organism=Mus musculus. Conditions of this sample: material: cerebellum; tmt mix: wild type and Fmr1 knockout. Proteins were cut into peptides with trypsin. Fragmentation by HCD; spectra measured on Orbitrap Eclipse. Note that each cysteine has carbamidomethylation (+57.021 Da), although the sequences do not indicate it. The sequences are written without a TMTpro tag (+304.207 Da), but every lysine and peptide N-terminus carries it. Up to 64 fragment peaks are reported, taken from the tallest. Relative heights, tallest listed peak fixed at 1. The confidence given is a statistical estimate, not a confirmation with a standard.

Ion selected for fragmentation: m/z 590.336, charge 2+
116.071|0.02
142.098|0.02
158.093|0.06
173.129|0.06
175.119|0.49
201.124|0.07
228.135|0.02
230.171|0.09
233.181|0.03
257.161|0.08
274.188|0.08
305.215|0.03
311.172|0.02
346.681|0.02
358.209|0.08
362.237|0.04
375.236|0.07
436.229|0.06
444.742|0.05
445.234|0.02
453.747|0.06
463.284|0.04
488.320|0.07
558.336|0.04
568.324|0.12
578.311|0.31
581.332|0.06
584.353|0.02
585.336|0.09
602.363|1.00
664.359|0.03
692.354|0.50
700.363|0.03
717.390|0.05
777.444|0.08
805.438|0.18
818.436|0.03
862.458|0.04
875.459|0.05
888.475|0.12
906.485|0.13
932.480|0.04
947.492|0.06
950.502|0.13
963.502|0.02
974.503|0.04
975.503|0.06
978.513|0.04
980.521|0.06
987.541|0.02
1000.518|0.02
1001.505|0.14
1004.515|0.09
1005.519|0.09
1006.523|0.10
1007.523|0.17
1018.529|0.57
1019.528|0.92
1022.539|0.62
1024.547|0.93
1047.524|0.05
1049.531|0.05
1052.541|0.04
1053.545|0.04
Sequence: GTDNITVR
Estimated confidence: 99%
Competing matches: nothing close
PTMs: only the fixed ones
Matched intensity: 44%
Neutral mass: 1178.657 Da
Residues whose order the peaks leave open: none
Annotation: 158.093 y1-NH3 | 173.129 internal TV-CO | 175.119 y1 | 201.124 internal TV | 228.135 internal NI | 257.161 y2-NH3 | 274.188 y2 | 305.215 cleaved tag | 358.209 y3-NH3 | 362.237 b1 | 375.236 y3 | 463.284 b2 | 488.320 y4 | 578.311 b3 | 581.332 precursor-H2O^2 | 584.353 y5-H2O | 585.336 y5-NH3 | 602.363 y5 | 664.359 a4 | 692.354 b4 | 700.363 y6-NH3 | 717.390 y6 | 777.444 a5 | 805.438 b5 | 818.436 y7 | 888.475 b6-H2O | 906.485 b6 | 987.541 b7-H2O